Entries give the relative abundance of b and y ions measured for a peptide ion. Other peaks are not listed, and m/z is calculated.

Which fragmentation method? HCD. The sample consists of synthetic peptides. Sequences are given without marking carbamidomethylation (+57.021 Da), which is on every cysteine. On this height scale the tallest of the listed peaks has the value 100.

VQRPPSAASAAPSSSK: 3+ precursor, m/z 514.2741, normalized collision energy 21
147.113 1 y1+
228.134 12 b2+
234.145 1 y2+
253.134 13 y5++
288.653 7 y6++
289.674 1 b5++
321.177 1 y3+
324.172 3 y7++
333.190 7 b6++
367.688 23 y8++
368.709 26 b7++
384.235 5 b3+
403.206 13 y9++
404.227 60 b8++
408.209 2 y4+
447.743 43 b9++
483.262 46 b10++
505.262 100 y5+
518.780 51 b11++
530.767 1 y12++
567.307 1 b12++
576.299 55 y6+
579.293 8 y13++
610.823 1 b13++
647.336 41 y7+
654.339 1 b14++
657.344 45 y14++
665.373 7 b6+
697.855 1 b15++
721.373 25 y15++
734.368 50 y8+
736.410 24 b7+
805.405 12 y9+
807.447 19 b8+
876.442 4 y10+
894.479 4 b9+
963.474 1 y11+
965.516 3 b10+
1036.553 2 b11+

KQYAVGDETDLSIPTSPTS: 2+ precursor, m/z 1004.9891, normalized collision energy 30
207.098 7 y2+
257.161 1 b2+
304.150 64 y3+
391.182 26 y4+
420.224 2 b3+
491.261 2 b4+
492.230 1 y5+
589.283 100 y6+
647.351 2 b6+
654.309 2 b12++
702.367 6 y7+
762.378 4 b7+
789.399 1 y8+
891.421 3 b8+
992.468 2 b9+
1107.495 4 b10+
1220.579 5 b11+
1307.611 7 b12+
1420.695 12 b13+

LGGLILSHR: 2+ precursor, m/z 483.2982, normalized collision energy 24
171.113 10 b2+
175.119 15 y1+
228.134 31 b3+
312.178 12 y2+
313.193 4 y5++
341.218 50 b4+
369.735 8 y6++
398.245 34 y7++
399.210 42 y3+
426.756 56 y8++
454.302 26 b5+
512.294 100 y4+
567.386 5 b6+
625.378 85 y5+
738.462 6 y6+
791.477 1 b8+
795.484 15 y7+
852.505 31 y8+

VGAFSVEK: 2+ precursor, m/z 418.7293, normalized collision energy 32
147.113 9 y1+
157.097 33 b2+
228.134 8 b3+
276.155 18 y2+
305.166 1 y5++
375.224 12 y3+
462.256 28 y4+
609.324 22 y5+
680.361 25 y6+
737.383 100 y7+

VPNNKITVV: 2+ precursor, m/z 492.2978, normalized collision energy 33
118.086 41 y1+
197.128 17 b2+
217.155 35 y2+
318.202 3 y3+
333.700 2 b6++
384.224 39 b7++
425.214 2 b4+
433.758 12 b8++
442.764 100 y8++
553.309 21 b5+
559.381 6 y5+
666.393 19 b6+
673.424 12 y6+
767.441 52 b7+
787.467 22 y7+
866.509 9 b8+
884.520 16 y8+

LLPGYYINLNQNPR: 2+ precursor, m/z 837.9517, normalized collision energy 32
175.119 3 y1+
227.175 6 b2+
272.172 22 y2+
386.215 15 y3+
514.273 10 y4+
544.313 1 b5+
566.299 14 y9++
628.316 40 y5+
647.831 2 y10++
676.341 1 y11++
724.868 74 y12++
741.400 29 y6+
781.410 3 y13++
855.443 100 y7+
968.527 70 y8+
1131.591 64 y9+
1294.654 17 y10+
1351.675 30 y11+
1448.728 43 y12+

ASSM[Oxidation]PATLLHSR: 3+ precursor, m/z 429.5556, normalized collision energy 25
159.076 9 b2+
175.119 2 y1+
200.109 3 y3++
246.108 1 b3+
256.651 2 y4++
262.151 4 y2+
313.193 1 y5++
363.716 4 y6++
393.144 3 b4+
399.210 14 y3+
447.761 100 y8++
512.294 12 y4+
521.279 15 y9++
564.795 12 y10++
608.311 7 y11++
625.378 7 y5+
726.426 16 y6+
797.463 5 y7+
894.516 25 y8+

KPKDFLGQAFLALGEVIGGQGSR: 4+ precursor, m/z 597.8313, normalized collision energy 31
175.119 3 y1+
226.155 2 b2+
281.141 1 y6++
319.172 6 y3+
337.683 12 y7++
387.217 1 y8++
447.231 3 y4+
493.277 2 b9++
504.252 21 y5+
536.791 1 y11++
561.274 100 y6+
566.811 5 b10++
623.353 9 b11++
658.872 23 b12++
674.358 39 y7+
715.414 17 b13++
729.429 3 b6+
743.924 16 b14++
773.426 7 y8+
786.451 2 b7+
801.934 2 y16++
808.446 45 b15++
857.980 15 b16++
914.509 2 b8+
914.522 2 b17++
959.490 4 y10+
985.547 3 b9+
1245.699 2 b11+
1316.736 2 b12+
1615.884 1 b15+

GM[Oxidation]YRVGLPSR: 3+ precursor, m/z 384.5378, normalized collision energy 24
175.119 8 y1+
180.106 32 y3++
205.064 5 b2+
236.648 2 y4++
262.151 9 y2+
262.618 3 b4++
312.152 1 b5++
340.663 5 b6++
359.204 100 y3+
392.743 5 y7++
397.205 3 b7++
472.288 4 y4+
474.275 100 y8++
524.229 6 b4+
529.309 10 y5+
547.792 1 y9++
623.297 4 b5+
628.378 3 y6+
680.318 31 b6+
793.403 10 b7+